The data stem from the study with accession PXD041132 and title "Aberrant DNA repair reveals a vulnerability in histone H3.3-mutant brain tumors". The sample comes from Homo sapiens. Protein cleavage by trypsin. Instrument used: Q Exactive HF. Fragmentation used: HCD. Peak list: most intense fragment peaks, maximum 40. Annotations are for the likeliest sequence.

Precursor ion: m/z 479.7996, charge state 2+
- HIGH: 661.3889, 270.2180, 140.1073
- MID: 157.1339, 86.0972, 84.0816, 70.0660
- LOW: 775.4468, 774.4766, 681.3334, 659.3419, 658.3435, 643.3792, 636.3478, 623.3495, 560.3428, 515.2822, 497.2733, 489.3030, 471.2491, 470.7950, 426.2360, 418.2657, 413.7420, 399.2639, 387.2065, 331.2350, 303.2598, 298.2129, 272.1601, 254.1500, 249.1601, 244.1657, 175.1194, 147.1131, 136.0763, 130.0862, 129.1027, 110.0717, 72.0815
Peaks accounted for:
147.11 y1 +K
331.24 y2 +K[Propionyl]
418.27 y3 +S
489.30 y4 +A
560.34 y5 +A
661.39 y6 +T
774.48 y7 +I
298.21 b2 +K[Propionyl]I
399.26 b3 +T
129.10 y1-H2O
130.09 y1-NH3
272.16 y5-NH3^2
643.38 y6-H2O
157.13 a1
270.22 a2
470.80 parent-H2O^2
84.08 K-NH3 immonium
86.10 L/I immonium
Best hit: K[Propionyl]ITAASK[Propionyl]K [probable, 90%]
PTMs: propionylation on K1 and propionylation on K7 | Mass error: -1.3 ppm | Share of listed intensity explained: 63% | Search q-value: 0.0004 | Source protein: Large ribosomal subunit protein eL14 (RPL14, P50914) | Species: Homo sapiens | Neutral mass: 957.585 Da | Order taken from the database: none